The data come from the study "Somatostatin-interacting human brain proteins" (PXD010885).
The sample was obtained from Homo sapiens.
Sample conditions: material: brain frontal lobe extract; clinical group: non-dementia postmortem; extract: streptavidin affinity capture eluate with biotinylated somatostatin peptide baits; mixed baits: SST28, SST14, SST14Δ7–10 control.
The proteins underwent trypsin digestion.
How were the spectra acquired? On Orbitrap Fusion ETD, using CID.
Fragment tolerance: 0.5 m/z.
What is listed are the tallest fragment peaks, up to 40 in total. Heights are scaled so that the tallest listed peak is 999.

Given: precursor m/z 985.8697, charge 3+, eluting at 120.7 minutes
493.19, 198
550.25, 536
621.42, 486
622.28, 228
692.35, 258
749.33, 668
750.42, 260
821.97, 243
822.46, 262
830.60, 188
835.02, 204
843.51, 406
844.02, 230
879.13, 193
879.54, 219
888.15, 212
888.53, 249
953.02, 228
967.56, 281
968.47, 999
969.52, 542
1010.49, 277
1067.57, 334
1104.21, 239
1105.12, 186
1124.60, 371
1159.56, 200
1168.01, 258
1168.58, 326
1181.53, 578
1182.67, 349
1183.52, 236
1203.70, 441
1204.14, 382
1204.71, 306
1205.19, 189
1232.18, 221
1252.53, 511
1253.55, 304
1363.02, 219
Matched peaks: 493.19 [y5], 550.25 [y6 +G], 621.42 [y7 +A], 692.35 [y8 +A], 749.33 [y9 +G], 1010.49 [y12 +GGF], 1067.57 [y13 +G], 1124.60 [y14 +G], 1181.53 [y15 +G], 1252.53 [y16 +A], 888.53 [b16^2], 1104.21 [b22^2], 1168.58 [b24^2 +GA], 1203.70 [b25^2 +A], 1232.18 [b26^2 +G], 1363.02 [b29^2 +GFG], 843.51 [b15-H2O^2], 879.13 [b16-H2O^2], 622.28 [y7 M+1], 750.42 [y9 M+1], 1182.67 [y15 M+1], 1253.55 [y16 M+1]
First choice: SLVGLGGTK(itraq8)SISISVAGGGGGFGAAGGFGGR
P(correct): 0.90
Mods: an iTRAQ 8-plex tag on K9 | Elemental formula: C122[13C]7H211N38[15N]O40 | Calculated mass: 2954.5881 Da | Precursor mass error: -0.3 ppm | Cleavages seen: 11 of 30 | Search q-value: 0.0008 | Source protein: Keratin, type II cytoskeletal 2 epidermal (KRT2, P35908) | Protein's organism: Homo sapiens | Measured neutral mass: 2954.587 Da